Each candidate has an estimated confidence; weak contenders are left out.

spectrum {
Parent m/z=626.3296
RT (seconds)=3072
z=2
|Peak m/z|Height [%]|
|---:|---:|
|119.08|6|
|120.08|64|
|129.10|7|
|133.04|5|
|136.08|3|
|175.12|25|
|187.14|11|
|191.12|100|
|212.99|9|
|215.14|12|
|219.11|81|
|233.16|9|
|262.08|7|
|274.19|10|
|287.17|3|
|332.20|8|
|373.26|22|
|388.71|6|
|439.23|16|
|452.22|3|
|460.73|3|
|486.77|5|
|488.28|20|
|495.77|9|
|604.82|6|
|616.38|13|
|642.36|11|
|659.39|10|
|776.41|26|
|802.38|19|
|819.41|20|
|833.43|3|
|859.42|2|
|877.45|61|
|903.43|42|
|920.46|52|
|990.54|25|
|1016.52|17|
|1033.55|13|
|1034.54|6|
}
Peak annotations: y1 (175.12), y2 (274.19), y3 (373.26), y4 (488.28), y5 (659.39), y6 (819.41), y7 (920.46), y7^2+ (460.73), y8 (1033.55), b2 (219.11), b3 (332.20), y5-NH3 (642.36), y6-NH3 (802.38), y7-NH3 (903.43), y7-NH3^2+ (452.22), y8-NH3 (1016.52), a2 (191.12), internal IT-CO (187.14), internal IT (215.14), internal TC(cam) (262.08), imm(F) (120.08), imm(C(cam)) (133.04)
Call: AFITC(cam)K(carb)DVVR
Match probability: 90%
Other contenders: n/a
Modifications: carbamidomethylation on C5 and carbamylation on K6; Precursor mass error: +0.4 ppm; Explained intensity: 72%; From protein: Uncharacterized protein (DPMN_006176, A0A9D4RXI0); Protein positions: 12-21; Species: Dreissena polymorpha; Observed mass: 1250.645 Da

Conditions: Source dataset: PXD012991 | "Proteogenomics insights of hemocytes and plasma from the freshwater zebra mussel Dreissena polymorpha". Material from Dreissena polymorpha was analysed. The digesting enzyme was trypsin. MS used: Q Exactive.